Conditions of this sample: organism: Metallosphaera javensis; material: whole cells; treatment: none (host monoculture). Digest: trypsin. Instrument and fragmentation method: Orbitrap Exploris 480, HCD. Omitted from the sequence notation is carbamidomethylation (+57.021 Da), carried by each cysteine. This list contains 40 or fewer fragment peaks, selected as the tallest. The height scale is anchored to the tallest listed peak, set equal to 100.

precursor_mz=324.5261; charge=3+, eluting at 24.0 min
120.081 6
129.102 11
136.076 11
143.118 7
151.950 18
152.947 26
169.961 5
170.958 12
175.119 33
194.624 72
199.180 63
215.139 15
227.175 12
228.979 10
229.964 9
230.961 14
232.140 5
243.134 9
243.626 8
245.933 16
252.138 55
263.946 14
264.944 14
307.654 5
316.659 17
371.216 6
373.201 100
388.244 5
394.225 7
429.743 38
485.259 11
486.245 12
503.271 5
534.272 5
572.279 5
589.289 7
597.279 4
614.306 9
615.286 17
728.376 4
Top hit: no reliable match
Neutral mass: 970.556 Da